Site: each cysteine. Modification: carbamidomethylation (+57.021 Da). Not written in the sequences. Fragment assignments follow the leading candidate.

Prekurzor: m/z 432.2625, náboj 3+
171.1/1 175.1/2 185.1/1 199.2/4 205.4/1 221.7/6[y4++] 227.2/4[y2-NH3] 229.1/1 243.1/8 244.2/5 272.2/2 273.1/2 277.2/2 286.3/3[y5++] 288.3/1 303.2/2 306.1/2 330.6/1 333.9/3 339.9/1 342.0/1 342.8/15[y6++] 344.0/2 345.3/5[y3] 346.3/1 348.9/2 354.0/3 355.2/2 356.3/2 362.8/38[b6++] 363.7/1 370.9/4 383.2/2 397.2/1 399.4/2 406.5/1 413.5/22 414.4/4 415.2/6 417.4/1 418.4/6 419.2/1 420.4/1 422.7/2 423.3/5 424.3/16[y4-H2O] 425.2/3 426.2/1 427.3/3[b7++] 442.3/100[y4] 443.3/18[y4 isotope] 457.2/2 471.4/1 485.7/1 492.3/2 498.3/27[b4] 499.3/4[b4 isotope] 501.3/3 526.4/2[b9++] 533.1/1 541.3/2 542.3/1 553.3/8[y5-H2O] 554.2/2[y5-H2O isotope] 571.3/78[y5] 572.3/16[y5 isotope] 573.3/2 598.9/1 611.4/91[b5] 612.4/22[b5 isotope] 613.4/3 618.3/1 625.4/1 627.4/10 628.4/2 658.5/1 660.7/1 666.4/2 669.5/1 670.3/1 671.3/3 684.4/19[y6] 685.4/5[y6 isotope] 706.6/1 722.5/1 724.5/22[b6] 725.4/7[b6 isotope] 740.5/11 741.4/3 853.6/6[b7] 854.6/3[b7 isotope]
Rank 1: RLIDILEPTPK
ID confidence: high, 99%
Monoisotopic mass: 1293.7656 Da
Error: +0.0 ppm
Share of listed intensity explained: 75%
Bonds covered: 6 of 10
From protein: Small ribosomal subunit protein uS10 (rpsJ, U1G9X5)
Residues: 72-82
Protein's organism: Cutibacterium granulosum

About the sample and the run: The sample comes from Cutibacterium granulosum DSM 20700. Peptides were generated by digestion with trypsin. Acquisition details: instrument Orbitrap Fusion Lumos, fragmentation CID. Low-resolution MS/MS; allow 0.5 m/z on fragment masses.